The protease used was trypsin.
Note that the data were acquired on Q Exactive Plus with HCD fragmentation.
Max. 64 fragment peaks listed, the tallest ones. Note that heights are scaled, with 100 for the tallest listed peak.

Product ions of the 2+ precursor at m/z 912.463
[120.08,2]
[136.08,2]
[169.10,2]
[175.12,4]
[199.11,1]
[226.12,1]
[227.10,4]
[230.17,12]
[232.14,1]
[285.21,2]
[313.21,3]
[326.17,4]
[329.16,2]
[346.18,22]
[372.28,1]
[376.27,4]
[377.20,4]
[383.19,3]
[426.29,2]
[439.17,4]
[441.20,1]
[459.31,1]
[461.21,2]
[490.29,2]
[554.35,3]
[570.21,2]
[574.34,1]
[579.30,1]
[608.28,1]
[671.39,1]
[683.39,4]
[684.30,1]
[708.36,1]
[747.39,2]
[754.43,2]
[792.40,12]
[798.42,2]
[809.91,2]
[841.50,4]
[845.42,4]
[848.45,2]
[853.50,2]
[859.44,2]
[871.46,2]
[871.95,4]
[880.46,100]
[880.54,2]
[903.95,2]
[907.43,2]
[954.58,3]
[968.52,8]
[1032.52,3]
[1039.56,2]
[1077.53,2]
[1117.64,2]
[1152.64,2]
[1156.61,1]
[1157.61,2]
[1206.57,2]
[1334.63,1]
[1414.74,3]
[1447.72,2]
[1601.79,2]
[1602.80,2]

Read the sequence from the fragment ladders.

For precursor m/z 912.463 and charge 2+: neutral mass 1822.911 Da.

y ladder (C-terminus first), start = water + proton (19.018):
y1 175.12: +156.10 = R
y2 232.14: +57.02 = G
y3 346.18: +114.04 = N
y4 461.21: +115.03 = D
y5 608.28: +147.07 = F
y7 792.40: +184.12 = tentatively A + L/I, order unknown
y8 907.43: +115.03 = D
y10 1077.53: +170.10 = tentatively A + V, or G + L/I, order unknown
y11 1206.57: +129.04 = E
y12 1334.63: +128.06 = Q
y13 1447.72: +113.09 = L/I
Delta mass, final y ion to intact peptide (MH+): 376.20 = M(+15.99) with the terminal +229.16

b series | from N-terminus | start H+ (1.007):
b1 377.20: +376.19 = M(+15.99) with the terminal +229.16
b2 490.29: +113.09 = L/I
b4 747.39: +257.10 = tentatively A + W, or C(+57.02) + P, or E + Q, order unknown
b? 1032.52: +285.13 = tentatively E + R, or V + W, order unknown

Combined: (+229.16)-M(+15.99)LQE<gap 170.10>D<gap 184.12>FDNGR. These steps give only the mass of each gap. I and L are not distinguished.

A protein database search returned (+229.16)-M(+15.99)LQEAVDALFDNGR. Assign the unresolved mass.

The gap of 170.10 is AV, calculated 170.106.
The gap of 184.12 is AL, calculated 184.121.
Calculated mass 1822.909 Da; observed 1822.911 Da.

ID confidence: firm
Fragment matches: 120.08 = imm(F); 175.12 = y1; 230.17 = cleaved tag; 232.14 = y2; 329.16 = y3-NH3; 346.18 = y3; 377.20 = b1; 426.29 = b2-CH4SO; 461.21 = y4; 490.29 = b2; 554.35 = b3-CH4SO; 608.28 = y5; 683.39 = b4-CH4SO; 747.39 = b4; 754.43 = b5-CH4SO; 792.40 = y7; 853.50 = b6-CH4SO; 880.46 = precursor-CH4SO^2; 903.95 = precursor-NH3^2; 907.43 = y8; 968.52 = b7-CH4SO; 1032.52 = b7; 1039.56 = b8-CH4SO; 1077.53 = y10; 1152.64 = b9-CH4SO; 1206.57 = y11; 1334.63 = y12; 1414.74 = b11-CH4SO; 1447.72 = y13